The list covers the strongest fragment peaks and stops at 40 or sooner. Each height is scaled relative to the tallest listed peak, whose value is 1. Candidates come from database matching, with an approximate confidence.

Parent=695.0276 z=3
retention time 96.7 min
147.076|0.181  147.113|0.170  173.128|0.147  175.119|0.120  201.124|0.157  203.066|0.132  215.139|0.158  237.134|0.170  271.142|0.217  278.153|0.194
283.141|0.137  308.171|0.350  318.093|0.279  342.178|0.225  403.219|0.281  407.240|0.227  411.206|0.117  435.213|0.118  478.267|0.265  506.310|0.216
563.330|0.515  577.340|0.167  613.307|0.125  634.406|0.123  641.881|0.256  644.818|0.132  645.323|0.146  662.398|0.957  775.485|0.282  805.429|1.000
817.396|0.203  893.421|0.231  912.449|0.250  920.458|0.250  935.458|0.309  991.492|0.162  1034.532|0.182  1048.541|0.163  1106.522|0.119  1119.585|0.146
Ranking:
- VHAVVGVLSDDADPMVTVMK (confidence 0.90)
Bonds covered: 15 of 19 | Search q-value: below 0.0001 | Observed mass: 2082.061 Da
Peak annotations: {"147.113": "y1", "173.128": "internal-LS-CO", "201.124": "internal-LS", "203.066": "internal-SD", "237.134": "b2", "278.153": "y2", "308.171": "b3", "318.093": "internal-SDD", "403.219": "y7++", "407.240": "b4", "478.267": "y4", "506.310": "b5", "563.330": "b6", "577.340": "y5", "634.406": "a7", "662.398": "b7", "775.485": "b8", "805.429": "y7", "920.458": "y8", "991.492": "y9", "1106.522": "y10"}

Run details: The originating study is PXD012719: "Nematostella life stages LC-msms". This sample is of Nematostella vectensis origin. The digesting enzyme was trypsin. The peptide ions were fragmented by HCD; the mass spectrometer was Q Exactive.